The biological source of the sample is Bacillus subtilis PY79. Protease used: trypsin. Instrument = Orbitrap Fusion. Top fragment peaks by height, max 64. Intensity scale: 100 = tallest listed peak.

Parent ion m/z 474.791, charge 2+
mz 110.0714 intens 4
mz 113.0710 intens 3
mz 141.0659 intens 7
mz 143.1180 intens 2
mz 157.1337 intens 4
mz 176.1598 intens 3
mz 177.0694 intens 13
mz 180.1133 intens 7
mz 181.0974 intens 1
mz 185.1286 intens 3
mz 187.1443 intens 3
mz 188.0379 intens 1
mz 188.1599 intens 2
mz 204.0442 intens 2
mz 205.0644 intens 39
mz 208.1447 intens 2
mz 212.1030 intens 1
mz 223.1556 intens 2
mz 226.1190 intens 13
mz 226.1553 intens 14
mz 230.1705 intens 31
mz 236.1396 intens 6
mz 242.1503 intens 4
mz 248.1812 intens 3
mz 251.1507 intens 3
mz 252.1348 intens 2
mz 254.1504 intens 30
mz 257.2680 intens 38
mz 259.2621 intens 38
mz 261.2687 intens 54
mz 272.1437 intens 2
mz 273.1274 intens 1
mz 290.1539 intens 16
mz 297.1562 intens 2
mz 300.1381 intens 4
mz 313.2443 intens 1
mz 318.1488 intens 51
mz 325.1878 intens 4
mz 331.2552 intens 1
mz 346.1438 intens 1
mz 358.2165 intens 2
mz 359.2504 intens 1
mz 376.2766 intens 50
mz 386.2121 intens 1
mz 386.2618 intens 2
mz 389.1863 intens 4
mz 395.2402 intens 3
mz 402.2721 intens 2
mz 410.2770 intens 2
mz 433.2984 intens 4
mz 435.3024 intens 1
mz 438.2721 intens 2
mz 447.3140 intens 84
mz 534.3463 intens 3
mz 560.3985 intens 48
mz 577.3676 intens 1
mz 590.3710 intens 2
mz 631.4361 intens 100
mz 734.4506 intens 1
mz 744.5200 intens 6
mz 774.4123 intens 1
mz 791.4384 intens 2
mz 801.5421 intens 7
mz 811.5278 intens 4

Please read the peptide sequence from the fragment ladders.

Taking the precursor at m/z 474.791 with its charge of 2+, we get a neutral mass of 947.567 Da.

y ladder, starting at 19.018 for water plus a proton, read from the C-terminus:
y1 376.2766: +357.2588 = K(+229.16)
y2 447.3140: +71.0374 = A
y3 560.3985: +113.0845 = L/I
y4 631.4361: +71.0376 = A
y5 744.5200: +113.0839 = L/I
y6 801.5421: +57.0221 = G
Going from the last y ion to the whole peptide (MH+): 147.03 = M(+15.99)

For the b series, read from the N-terminus and start from a proton (1.007):
b2 205.0644: +204.0571 = a gap that may be G + M(+15.99) (this step gives no order)
b3 318.1488: +113.0844 = L/I
b4 389.1863: +71.0375 = A
The whole peptide (MH+ - H2O) lies 541.38 above the last b ion, matching an unassigned stretch

The peptide that matches is M[Oxidation]GIALAK[TMT6plex], with a calculated mass of 947.568 Da. Caveat: nothing in these steps tells L from I.

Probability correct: 99%
Interpreted peaks: 631.44 y4 | 447.31 y2 | 318.15 b3 | 376.28 y1 | 560.40 y3 | 205.06 b2 | 230.17 tag ion | 254.15 b3-CH4SO | 290.15 a3 | 177.07 a2 | 801.54 y6 | 141.07 b2-CH4SO | 744.52 y5 | 389.19 b4 | 157.13 int IA-CO | 300.14 b3-H2O | 325.19 b4-CH4SO | 242.15 int GIA | 185.13 int IA | 438.27 b5-CH4SO | 359.25 y1-NH3